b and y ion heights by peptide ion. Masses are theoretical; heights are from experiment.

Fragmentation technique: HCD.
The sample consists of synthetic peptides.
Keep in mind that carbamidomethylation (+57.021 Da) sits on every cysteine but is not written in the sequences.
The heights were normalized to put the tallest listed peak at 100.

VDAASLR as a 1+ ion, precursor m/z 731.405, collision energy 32
175.1190	21	y1
215.1026	4	b2
286.1397	9	b3
288.2030	2	y2
357.1768	4	b4
375.2350	2	y3
444.2089	3	b5
446.2722	2	y4
517.3093	100	y5
557.2930	1	b6

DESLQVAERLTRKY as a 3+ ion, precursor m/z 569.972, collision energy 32
245.0768	20	b2
332.1089	7	b3
418.7587	2	y6^2+
483.2800	2	y7^2+
518.7985	12	y8^2+
568.3328	21	y9^2+
632.3621	42	y10^2+
680.4090	2	y5
688.9041	25	y11^2+
732.4201	100	y12^2+
796.9414	1	y13^2+

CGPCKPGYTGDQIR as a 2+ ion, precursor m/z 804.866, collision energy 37
175.1190	12	y1
218.0594	13	b2
288.2030	3	y2
315.1122	27	b3
416.2616	19	y3
475.1428	4	b4
531.2885	2	y4
588.3100	3	y5
603.2378	2	b5
689.3577	5	y6
909.4424	7	y8
1006.4952	100	y9
1134.5902	6	y10
1294.6208	3	y11
1391.6736	3	y12

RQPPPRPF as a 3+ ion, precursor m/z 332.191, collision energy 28
263.1390	7	y2
285.1670	100	b2
355.7029	2	y6^2+
382.2197	3	b3
419.2401	3	y3
516.2929	72	y4
613.3456	17	y5

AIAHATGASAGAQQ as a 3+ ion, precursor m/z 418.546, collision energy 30
147.0764	100	y1
185.1284	7	b2
275.1350	7	y2
390.7036	12	b9^2+
393.2245	13	b4
426.2221	6	b10^2+
454.7329	13	b11^2+
464.2616	15	b5
565.3093	8	b6
622.3307	19	b7
693.3679	25	b8
780.3999	22	b9
908.4584	27	b11
979.4955	6	b12

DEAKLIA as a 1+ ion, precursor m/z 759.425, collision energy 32
245.0768	31	b2
316.1139	27	b3
444.2089	30	b4
444.3181	9	y4
515.3552	4	y5
557.2930	100	b5
644.3978	2	y6
670.3770	31	b6

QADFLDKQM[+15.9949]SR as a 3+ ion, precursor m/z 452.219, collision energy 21
333.1736	14	y5^2+
390.6871	61	y6^2+
409.1864	7	y3
447.2291	100	y7^2+
520.7633	32	y8^2+
537.2449	7	y4
578.2768	43	y9^2+
613.7953	14	y10^2+

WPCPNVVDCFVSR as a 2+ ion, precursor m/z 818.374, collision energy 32
175.1190	6	y1
262.1510	2	y2
284.1393	8	b2
444.1700	25	b3
596.7926	11	y10^2+
668.3185	29	y5
676.8079	9	y11^2+
725.3343	12	y12^2+
783.3454	17	y6
882.4138	24	y7
981.4822	12	y8
1095.5251	8	y9
1192.5779	100	y10
1352.6085	24	y11
1449.6614	16	y12